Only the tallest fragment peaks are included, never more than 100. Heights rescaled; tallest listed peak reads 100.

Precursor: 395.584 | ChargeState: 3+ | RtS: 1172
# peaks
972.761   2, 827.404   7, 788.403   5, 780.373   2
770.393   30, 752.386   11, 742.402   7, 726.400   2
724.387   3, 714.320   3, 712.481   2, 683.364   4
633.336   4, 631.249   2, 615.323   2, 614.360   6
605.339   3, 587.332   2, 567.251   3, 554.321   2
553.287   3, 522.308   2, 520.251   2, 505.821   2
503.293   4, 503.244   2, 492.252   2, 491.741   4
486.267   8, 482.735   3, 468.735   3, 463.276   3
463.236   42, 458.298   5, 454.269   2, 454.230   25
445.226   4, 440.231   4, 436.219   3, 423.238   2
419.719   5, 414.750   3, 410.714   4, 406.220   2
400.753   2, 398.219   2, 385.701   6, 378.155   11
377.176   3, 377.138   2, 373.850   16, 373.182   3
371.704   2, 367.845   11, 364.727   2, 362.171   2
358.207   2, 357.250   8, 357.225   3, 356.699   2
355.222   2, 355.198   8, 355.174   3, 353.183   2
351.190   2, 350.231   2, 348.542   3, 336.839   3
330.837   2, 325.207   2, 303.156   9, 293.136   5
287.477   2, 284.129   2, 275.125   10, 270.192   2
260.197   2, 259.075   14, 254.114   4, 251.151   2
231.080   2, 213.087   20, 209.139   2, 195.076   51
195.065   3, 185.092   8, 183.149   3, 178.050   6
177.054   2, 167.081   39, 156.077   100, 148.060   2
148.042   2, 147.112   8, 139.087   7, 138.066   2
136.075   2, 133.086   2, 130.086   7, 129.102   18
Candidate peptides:
1. RLSEKITPLK - fairly high, 90%
Modified residues: none
Formula: C53H97N15O15
Bonds covered: 8 of 9
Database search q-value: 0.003
From protein: Protein mono-ADP-ribosyltransferase TIPARP (TIPARP, Q7Z3E1)
Residues: 28-37
Precursor neutral mass: 1183.730 Da
Order not fixed by the main ion series: R1-L2
Assignments:
| m/z | ion |
|---|---|
| 147.112 | y1 +K |
| 260.197 | y2 +L |
| 357.250 | y3 +P |
| 458.298 | y4 +T |
| 270.192 | b2 +RL |
| 357.225 | b3 +S |
| 486.267 | b4 +E |
| 614.360 | b5 +K |
| 414.750 | b7 2+ +IT |
| 463.276 | b8 2+ +P |
| 129.102 | y1-H2O |
| 130.086 | y1-NH3 |
| 505.821 | y9-H2O 2+ |
| 355.222 | b6-H2O 2+ |
| 454.269 | b8-H2O 2+ |

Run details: Species sampled: Homo sapiens. Sample details: strain: LP-1; material: cell line MHC class I immunopeptides; extract: 35% acetonitrile C18 elution. The peptides under study were measured in the absence of a protease digestion step. Acquired on Q Exactive with HCD.